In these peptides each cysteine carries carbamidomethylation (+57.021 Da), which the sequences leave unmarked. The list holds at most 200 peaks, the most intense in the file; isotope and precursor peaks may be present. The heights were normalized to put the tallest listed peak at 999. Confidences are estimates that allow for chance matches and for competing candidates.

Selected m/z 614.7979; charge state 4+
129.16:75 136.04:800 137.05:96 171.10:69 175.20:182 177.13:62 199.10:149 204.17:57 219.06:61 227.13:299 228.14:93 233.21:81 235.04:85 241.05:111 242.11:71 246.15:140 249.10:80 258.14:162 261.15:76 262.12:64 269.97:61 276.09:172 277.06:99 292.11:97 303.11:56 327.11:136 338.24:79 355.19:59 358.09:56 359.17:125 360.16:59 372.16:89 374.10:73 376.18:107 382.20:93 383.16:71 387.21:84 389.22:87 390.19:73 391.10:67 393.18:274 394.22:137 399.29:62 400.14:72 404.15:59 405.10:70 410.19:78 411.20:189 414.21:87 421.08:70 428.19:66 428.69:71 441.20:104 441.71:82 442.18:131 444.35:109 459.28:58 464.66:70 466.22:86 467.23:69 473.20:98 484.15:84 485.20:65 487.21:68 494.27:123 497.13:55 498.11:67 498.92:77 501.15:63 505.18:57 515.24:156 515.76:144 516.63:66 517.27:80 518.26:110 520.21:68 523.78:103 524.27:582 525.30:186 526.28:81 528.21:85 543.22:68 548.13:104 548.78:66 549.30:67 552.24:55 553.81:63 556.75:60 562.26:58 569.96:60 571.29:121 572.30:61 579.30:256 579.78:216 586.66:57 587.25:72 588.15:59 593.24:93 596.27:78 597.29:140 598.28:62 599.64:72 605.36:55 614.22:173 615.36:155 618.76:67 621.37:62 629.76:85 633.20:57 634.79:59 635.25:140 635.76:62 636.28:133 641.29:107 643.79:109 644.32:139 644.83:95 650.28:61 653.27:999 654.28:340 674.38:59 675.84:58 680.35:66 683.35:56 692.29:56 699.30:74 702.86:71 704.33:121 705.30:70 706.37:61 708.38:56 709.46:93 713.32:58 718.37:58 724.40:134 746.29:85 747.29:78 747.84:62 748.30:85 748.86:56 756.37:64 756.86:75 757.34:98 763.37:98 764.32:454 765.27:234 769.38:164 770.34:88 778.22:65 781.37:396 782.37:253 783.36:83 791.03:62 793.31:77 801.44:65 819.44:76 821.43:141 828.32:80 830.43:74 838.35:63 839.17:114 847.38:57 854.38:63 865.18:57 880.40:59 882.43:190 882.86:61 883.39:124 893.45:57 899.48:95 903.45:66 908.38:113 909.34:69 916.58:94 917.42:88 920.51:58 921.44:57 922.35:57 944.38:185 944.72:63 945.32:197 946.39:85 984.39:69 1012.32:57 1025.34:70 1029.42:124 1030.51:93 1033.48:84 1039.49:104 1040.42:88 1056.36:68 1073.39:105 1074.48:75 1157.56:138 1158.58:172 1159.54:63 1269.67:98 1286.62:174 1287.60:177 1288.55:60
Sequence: IKDHFQLFQEPEYQEMFAR
Match confidence: 99%
Mods: none
Molecular formula: C113H162N28O32S
Calculated monoisotopic mass: 2455.1631 Da
Precursor mass error: -0.2 ppm
Explained intensity: 34%
Bonds covered: 15 of 18
Taxon: Trichodesmium erythraeum
Residues whose order the peaks leave open: I1-H4
Peaks accounted for:
136.04	Imm-Y
175.20	y1+
246.15	y2+
393.18	y3+
441.71	b7++
466.22	a4+
494.27	b4+
515.24	b8++
524.27	y4+
525.30	y4+ M+1
579.30	b9++
641.29	b5+
643.79	b10++
650.28	y10++
653.27	y5+
654.28	y5+ M+1
763.37	y6-H2O+
764.32	y6-NH3+
765.27	y6-NH3+ M+1
769.38	b6+
770.34	b6+ M+1
781.37	y6+
782.37	y6+ M+1
882.43	b7+
908.38	y14++
944.38	y7+
1073.39	y8+
1074.48	y8+ M+1
1157.56	b9+
1286.62	b10+
1287.60	b10+ M+1

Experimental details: Organism of origin: Trichodesmium erythraeum IMS101. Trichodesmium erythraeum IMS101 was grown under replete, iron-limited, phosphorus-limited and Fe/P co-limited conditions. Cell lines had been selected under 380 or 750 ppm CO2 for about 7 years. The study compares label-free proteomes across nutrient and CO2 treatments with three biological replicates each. Recorded for this sample: strain: IMS101. Proteins were subjected to digestion with trypsin. Analysis was carried out on Orbitrap Fusion. The fragment scans are low resolution (about ±0.5 m/z).